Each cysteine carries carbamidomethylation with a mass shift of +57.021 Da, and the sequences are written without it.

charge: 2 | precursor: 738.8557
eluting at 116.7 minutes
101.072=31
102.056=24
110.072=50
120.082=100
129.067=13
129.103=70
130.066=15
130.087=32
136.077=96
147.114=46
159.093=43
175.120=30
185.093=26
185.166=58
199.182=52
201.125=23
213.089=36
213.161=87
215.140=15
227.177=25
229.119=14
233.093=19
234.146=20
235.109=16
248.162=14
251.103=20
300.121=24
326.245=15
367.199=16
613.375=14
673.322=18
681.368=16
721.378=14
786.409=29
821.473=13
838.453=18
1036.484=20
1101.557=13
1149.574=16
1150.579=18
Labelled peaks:
| m/z | ion |
|---|---|
| 147.114 | y1 |
| 248.162 | y2 |
| 673.322 | y5 |
| 786.409 | y6 |
| 1101.557 | y9 |
| 129.103 | y1-H2O |
| 130.087 | y1-NH3 |
| 251.103 | a2 |
| 300.121 | internal PDS |
| 120.082 | Imm-F |
| 136.077 | Imm-Y |
Putative peptide: YDPDSIIFDYTK (confidence 90%)
Modifications: none | Chemical formula: C69H97N13O23 | Monoisotopic mass: 1475.6820 Da | Mass error: +10.0 ppm | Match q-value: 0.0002 | Precursor neutral mass: 1475.697 Da | Stretches of unproven order: Y1-P3, D4-I6, F8-Y10
Looks chimeric with: VLILDEATSALDSK, charge 2, m/z 737.91; its peaks: b2 213.161, y2 234.146, b3 326.245, y7 721.378, y10 1036.484, y11 1149.574

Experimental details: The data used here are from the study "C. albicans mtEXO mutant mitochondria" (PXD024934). Sampled organism(s): Candida albicans. Sample conditions: material: isolated mitochondria; extract: FASP trypsin digest. Protein cleavage by trypsin. Tandem mass spectra were obtained on LTQ Orbitrap Elite by means of HCD fragmentation.